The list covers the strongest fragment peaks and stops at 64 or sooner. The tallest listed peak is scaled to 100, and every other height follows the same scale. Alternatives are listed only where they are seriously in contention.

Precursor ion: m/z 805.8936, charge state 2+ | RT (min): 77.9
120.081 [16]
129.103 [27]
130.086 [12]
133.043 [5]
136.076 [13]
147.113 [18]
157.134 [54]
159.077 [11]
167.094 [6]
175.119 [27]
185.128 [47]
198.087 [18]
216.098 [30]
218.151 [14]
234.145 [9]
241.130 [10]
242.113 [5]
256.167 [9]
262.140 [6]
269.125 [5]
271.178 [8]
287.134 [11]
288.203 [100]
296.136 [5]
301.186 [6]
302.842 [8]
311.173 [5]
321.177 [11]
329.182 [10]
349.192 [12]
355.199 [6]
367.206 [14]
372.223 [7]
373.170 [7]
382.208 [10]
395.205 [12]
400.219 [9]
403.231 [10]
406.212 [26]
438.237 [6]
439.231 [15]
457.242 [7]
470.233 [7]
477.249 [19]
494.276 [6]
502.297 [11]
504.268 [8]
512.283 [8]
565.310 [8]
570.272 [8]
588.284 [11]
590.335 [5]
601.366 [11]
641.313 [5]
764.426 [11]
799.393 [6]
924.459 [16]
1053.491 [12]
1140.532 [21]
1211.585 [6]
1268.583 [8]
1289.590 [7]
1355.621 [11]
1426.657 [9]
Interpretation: ALASGASEC[Carbamidomethyl]YVVDLR [high, 99%]
Modifications: carbamidomethylation on C9; Chemical formula: C68H111N19O24S; Calculated monoisotopic mass: 1609.7770 Da; Precursor mass error: -2.7 ppm; Backbone bonds with an ion: 13 of 14; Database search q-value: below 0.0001; Protein: Argininosuccinate synthase (argG, B4F1G8); Location: 55-69; Taxon: Proteus mirabilis; Neutral mass: 1609.773 Da; Order taken from the database: A1-L2
Assigned peaks: 133.043 imm. C(cam); 136.076 imm. Y; 157.134 a2; 159.077 internal AS; 175.119 y1; 185.128 b2; 198.087 internal ASG-18; 216.098 internal ASG; 256.167 b3; 271.178 y2-17; 287.134 internal ASGA; 288.203 y2; 329.182 internal LASG; 372.223 a5; 382.208 b5-18; 400.219 b5; 403.231 y3; 502.297 y4; 601.366 y5; 764.426 y6; 924.459 y7; 1053.491 y8; 1140.532 y9; 1211.585 y10; 1268.583 y11; 1355.621 y12; 1426.657 y13
Probably mixed in: TRPDLSEIFDDSSK [z=2] - 147.113 y1; 234.145 y2; 321.177 y3; 470.233 b4; 799.393 b7; 1289.590 b11

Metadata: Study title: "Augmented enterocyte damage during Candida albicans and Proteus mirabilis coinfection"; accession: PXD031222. The study's record names Candida albicans and Proteus mirabilis HI4320. Digestion enzyme: trypsin. Run on Q Exactive HF.